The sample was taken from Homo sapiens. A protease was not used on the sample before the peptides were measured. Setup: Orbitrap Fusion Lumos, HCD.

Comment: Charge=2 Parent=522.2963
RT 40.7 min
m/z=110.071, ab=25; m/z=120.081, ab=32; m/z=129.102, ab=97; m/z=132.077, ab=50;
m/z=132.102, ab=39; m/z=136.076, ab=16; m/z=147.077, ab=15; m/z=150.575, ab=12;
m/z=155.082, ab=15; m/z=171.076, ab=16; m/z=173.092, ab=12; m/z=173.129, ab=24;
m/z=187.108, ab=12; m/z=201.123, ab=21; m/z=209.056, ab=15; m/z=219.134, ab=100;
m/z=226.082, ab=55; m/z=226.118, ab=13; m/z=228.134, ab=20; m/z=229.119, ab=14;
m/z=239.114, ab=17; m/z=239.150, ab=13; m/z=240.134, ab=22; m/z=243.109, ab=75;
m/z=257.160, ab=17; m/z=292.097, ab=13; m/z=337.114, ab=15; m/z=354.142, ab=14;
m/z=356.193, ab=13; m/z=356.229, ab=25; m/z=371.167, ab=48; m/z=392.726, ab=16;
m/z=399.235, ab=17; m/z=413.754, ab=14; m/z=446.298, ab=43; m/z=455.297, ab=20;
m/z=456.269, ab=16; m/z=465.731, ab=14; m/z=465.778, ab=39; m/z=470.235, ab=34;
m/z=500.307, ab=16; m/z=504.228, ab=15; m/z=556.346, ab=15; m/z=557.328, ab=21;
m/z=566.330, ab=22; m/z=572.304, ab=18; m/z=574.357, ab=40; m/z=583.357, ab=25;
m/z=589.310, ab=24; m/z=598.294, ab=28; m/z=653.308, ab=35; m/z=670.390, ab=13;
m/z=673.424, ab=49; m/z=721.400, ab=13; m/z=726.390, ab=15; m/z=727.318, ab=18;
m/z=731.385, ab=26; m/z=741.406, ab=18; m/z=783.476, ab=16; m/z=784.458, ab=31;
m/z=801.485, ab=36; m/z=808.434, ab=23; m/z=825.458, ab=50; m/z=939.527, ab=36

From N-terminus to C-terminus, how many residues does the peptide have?
Peptide length = 9 residues.

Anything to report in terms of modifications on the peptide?
No, there is none to report.

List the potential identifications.
NQQVQKVSL
Match probability: 99%
Not ruled out: none found

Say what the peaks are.
m/z 219.134: y(2)
m/z 243.109: b(2)
m/z 226.082: b(2)-NH3
m/z 825.458: b(7)
m/z 673.424: y(6)
m/z 371.167: b(3)
m/z 446.298: y(4)
m/z 574.357: y(5)
m/z 132.102: y(1)
m/z 801.485: y(7)
m/z 470.235: b(4)
m/z 784.458: y(7)-NH3
m/z 598.294: b(5)
m/z 356.229: VQK internal
m/z 808.434: b(7)-NH3
m/z 201.123: y(2)-H2O
m/z 557.328: y(5)-NH3
m/z 228.134: QV internal
m/z 455.297: VQKV internal
m/z 257.160: QK internal
m/z 783.476: y(7)-H2O
m/z 456.269: y(8)-H2O++
m/z 726.390: b(6)
m/z 556.346: y(5)-H2O
m/z 354.142: b(3)-NH3
m/z 356.193: QQV internal
m/z 187.108: VS internal

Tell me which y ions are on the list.
y1, y2, y4, y5, y6 and y7.